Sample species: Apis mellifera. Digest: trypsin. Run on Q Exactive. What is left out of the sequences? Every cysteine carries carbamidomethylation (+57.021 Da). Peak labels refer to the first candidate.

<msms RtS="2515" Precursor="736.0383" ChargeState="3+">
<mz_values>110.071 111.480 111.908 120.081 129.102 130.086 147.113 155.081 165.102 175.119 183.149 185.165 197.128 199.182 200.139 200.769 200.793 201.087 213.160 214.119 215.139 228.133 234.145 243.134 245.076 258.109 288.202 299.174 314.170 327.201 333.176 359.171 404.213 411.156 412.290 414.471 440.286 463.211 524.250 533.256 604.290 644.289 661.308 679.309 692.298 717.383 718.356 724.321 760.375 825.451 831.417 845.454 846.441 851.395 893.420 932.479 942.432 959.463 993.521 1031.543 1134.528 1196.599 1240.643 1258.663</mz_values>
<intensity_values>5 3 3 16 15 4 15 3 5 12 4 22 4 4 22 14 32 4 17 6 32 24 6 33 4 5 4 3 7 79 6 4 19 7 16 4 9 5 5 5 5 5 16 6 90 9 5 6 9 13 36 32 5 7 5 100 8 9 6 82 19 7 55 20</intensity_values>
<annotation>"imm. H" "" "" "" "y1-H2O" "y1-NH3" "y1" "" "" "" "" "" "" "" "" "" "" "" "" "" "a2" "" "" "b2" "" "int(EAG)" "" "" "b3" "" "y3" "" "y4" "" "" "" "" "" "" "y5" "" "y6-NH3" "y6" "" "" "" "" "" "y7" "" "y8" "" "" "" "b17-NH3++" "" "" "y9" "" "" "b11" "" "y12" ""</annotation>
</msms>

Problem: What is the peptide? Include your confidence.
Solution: LEAELGSHEPAIQAVQEAGEK
Conf.: 99%

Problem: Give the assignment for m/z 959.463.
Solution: m/z 959.463 = y9; the last 9 residues (QAVQEAGEK), charge 1+.

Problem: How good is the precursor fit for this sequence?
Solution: Calculation gives m/z 736.0377, hence an error of +0.8 ppm.

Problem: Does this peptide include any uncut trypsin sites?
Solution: The peptide contains none.

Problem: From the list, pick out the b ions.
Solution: b2, b3 and b11.